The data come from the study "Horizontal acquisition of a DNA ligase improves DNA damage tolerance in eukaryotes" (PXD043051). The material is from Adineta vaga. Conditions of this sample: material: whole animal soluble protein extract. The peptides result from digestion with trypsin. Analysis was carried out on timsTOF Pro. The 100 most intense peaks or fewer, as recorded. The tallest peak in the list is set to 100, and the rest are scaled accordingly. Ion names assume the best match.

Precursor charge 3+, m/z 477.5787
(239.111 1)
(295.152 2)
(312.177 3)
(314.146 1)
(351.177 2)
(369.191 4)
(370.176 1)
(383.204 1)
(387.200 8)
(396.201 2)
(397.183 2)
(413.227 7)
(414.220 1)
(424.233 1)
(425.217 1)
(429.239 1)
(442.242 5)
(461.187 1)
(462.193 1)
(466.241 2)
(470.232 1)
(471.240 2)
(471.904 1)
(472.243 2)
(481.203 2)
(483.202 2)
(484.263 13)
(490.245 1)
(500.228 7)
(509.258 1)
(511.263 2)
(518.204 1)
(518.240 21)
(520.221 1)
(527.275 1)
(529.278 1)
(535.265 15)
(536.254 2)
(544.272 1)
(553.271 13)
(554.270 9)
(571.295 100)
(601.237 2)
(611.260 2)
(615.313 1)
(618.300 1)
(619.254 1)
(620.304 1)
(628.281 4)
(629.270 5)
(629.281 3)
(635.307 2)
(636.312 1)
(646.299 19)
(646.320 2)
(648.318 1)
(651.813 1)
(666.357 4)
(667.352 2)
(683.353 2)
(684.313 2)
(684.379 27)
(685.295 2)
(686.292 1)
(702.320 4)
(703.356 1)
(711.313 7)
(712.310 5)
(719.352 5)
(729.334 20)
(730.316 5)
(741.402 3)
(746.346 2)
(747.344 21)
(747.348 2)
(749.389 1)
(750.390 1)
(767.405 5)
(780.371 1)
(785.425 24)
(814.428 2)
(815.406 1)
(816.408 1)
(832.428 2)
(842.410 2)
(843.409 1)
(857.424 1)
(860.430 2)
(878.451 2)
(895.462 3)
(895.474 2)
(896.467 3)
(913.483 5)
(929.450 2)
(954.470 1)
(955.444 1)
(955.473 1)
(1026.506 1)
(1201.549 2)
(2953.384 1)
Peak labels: 312.177 (y2 +HR); 413.227 (y3 +T); 484.263 (y4 +A); 571.295 (y5 +S); 684.379 (y6 +I); 785.425 (y7 +T); 913.483 (y8 +Q); 651.813 (y13(2+)); 387.200 (b5); 518.240 (b6 +M); 646.299 (b7 +Q); 747.344 (b8 +T); 860.430 (b9 +I); 295.152 (y2-17); 396.201 (y3-17); 667.352 (y6-17); 767.405 (y7-18); 895.474 (y8-18); 896.467 (y8-17); 1026.506 (y9-18); 369.191 (b5-18); 370.176 (b5-17); 500.228 (b6-18); 628.281 (b7-18); 629.270 (b7-17); 729.334 (b8-18); 730.316 (b8-17); 842.410 (b9-18); 929.450 (b10-18); 620.304 (b13-17(2+)); 490.245 (a6); 618.300 (a7); 719.352 (a8); 471.904 (parent-17(3+)); 397.183 (internal SATH); 629.281 (b7-18 13C); 843.409 (b9-18 13C)
Candidate: KGGGSMQTISATHR
How sure: almost certain, 99%
Also possible: -
Modifications: none
Calculated mass: 1429.7096 Da
Precursor mass error: +3.3 ppm